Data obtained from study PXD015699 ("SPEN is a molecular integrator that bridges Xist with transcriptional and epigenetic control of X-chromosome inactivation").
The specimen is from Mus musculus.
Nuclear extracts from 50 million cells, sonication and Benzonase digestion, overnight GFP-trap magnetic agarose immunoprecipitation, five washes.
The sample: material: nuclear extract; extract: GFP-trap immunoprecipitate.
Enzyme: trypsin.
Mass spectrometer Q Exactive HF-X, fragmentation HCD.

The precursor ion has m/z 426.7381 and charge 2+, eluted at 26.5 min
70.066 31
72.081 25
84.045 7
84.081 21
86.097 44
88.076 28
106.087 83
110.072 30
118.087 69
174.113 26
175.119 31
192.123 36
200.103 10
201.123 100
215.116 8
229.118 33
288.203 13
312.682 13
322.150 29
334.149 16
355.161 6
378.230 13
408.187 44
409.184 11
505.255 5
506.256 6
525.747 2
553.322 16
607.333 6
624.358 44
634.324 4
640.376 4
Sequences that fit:
1. DLAQHLR (fairly confident, 95%)
Elemental formula: C36H61N13O11 | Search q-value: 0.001 | Taxon: Mus musculus | Neutral mass: 851.462 Da | Order taken from the database: D1-L2, Q4-H5
Identified fragments: 84.045: imm(Q-NH3); 86.097: imm(L/I); 110.072: imm(H); 175.119: y_1; 200.103: internal-AQ; 201.123: a_2; 229.118: b_2; 288.203: y_2; 312.682: y_5²⁺; 553.322: y_4; 607.333: y_5-NH3; 624.358: y_5